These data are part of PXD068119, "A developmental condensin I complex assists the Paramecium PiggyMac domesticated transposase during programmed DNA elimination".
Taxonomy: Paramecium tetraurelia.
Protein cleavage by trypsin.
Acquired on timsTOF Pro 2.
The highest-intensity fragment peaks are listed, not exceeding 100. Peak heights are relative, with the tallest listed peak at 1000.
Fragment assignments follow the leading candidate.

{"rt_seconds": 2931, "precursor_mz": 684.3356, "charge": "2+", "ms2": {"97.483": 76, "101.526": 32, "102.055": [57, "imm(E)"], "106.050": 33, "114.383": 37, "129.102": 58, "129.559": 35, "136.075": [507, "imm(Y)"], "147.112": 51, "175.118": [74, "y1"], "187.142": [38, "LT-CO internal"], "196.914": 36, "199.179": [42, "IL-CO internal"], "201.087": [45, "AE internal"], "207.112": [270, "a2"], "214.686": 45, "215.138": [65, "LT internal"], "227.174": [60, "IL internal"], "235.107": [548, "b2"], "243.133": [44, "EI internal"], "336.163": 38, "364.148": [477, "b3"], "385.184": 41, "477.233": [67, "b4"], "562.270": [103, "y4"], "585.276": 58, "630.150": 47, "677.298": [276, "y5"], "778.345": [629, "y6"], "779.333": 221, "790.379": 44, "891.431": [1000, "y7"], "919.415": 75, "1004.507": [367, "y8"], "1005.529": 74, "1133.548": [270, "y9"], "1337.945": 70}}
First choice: YAEILTDVC(cam)QR
Assignment confidence: very strong
Calculated monoisotopic mass: 1366.6551 Da
Precursor error: +1.1 ppm
Matched intensity: 82%
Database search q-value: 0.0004
Observed mass: 1366.657 Da